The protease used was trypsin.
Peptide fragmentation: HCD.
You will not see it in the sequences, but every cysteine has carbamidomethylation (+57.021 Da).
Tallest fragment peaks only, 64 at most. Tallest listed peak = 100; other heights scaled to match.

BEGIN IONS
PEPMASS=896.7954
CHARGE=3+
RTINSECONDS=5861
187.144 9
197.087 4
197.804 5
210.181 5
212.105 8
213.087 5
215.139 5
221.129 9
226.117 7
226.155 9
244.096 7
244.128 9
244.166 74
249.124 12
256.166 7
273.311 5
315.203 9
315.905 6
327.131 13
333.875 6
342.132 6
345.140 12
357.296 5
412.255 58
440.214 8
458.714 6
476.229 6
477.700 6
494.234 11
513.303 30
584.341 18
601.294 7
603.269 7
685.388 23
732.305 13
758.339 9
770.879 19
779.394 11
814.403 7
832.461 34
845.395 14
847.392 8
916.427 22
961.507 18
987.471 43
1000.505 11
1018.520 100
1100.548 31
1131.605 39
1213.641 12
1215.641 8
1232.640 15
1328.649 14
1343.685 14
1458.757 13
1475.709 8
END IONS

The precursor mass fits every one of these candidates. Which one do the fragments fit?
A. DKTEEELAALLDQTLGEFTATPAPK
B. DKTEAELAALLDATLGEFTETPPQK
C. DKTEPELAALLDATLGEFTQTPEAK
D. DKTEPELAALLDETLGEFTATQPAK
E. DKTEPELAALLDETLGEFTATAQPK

Answer: A
For the b and y ions, the match counts are 24 for A, 1 for B, 1 for C, 2 for D and 2 for E.

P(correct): 99%
Annotated peaks:
ion	m/z
TL-CO internal	187.144
TL internal	215.139
FT-CO internal	221.129
b2-H2O	226.117
y2-H2O	226.155
b2	244.128
y2	244.166
FT internal	249.124
LAA internal	256.166
y3	315.203
DQT-H2O internal	327.131
DQT internal	345.140
y4	412.255
b8^2+	458.714
b9^2+	494.234
y5	513.303
y6	584.341
b5	603.269
y7	685.388
b6	732.305
b14-NH3^2+	770.879
b14^2+	779.394
y8	832.461
b7	845.395
b8	916.427
y9	961.507
b9	987.471
y10-H2O	1000.505
y10	1018.520
b10	1100.548
y11	1131.605
b11	1213.641
y12-NH3	1215.641
y12	1232.640
b12	1328.649
y13-NH3	1343.685
y14	1475.709